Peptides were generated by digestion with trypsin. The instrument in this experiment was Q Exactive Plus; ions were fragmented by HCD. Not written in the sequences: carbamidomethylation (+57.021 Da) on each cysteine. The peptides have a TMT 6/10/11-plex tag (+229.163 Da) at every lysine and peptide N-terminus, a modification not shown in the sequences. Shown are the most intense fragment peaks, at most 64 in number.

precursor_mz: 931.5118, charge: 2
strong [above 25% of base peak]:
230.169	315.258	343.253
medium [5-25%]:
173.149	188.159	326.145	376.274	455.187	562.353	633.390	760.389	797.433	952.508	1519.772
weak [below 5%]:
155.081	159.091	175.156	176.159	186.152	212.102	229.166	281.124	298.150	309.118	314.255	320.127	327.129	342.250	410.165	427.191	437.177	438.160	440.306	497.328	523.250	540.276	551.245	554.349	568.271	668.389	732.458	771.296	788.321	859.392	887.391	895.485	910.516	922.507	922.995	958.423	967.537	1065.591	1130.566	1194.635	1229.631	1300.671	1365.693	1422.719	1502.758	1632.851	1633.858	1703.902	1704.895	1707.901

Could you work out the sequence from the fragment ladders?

The precursor is at m/z 931.5118, its charge is 2+, and its neutral mass is 1861.009 Da.

y ions, from the C-terminus, starting at water plus a proton (19.018):
y1 376.274: +357.256 = K(+229.16)
y2 562.353: +186.079 = W
y3 633.390: +71.037 = A
y4 732.458: +99.068 = V
y5 895.485: +163.027 = M(+31.99)
y6 952.508: +57.023 = G
y7 1065.591: +113.083 = L/I
y8 1194.635: +129.044 = E
y10 1365.693: +171.058 = a mass that would fit G + N
y11 1422.719: +57.026 = G
y12 1519.772: +97.053 = P
From the end of the y ladder to the whole peptide (MH+): 342.24 = L/I with the terminal +229.16

b ions in order from the N-terminus, measured from a proton (1.007):
b1 343.253: +342.246 = L/I with the terminal +229.16
b2 440.306: +97.053 = P
b3 497.328: +57.022 = G
b4 554.349: +57.021 = G
b5 668.389: +114.040 = N
b6 797.433: +129.044 = E
b7 910.516: +113.083 = L/I
b8 967.537: +57.021 = G
b9 1130.566: +163.029 = M(+31.99)
b10 1229.631: +99.065 = V
b11 1300.671: +71.040 = A
Remainder from the last b ion to MH+ minus water: 543.33 = a mass that would fit K(+229.16) + W

The peptide matched here is LPGGNEIGM(+31.99)VAWK; its mass is calculated as 1861.017 Da. The mass differences alone cannot distinguish L from I.

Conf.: 90%
Ions assigned:
155.081: internal PG
159.091: W immonium
212.102: internal PGG
230.169: cleaved tag
315.258: a1
320.127: internal GM(+31.99)V
326.145: internal PGGN
343.253: b1
376.274: y1
440.306: b2
455.187: internal PGGNE
497.328: b3
554.349: b4
562.353: y2
568.271: internal PGGNEI
633.390: y3
668.389: b5
732.458: y4
760.389: y12^2
797.433: b6
895.485: y5
910.516: b7
922.507: p-H2O^2
922.995: p-NH3^2
952.508: y6
967.537: b8
1065.591: y7
1130.566: b9
1194.635: y8
1229.631: b10
1300.671: b11
1365.693: y10
1422.719: y11
1502.758: y12-NH3
1519.772: y12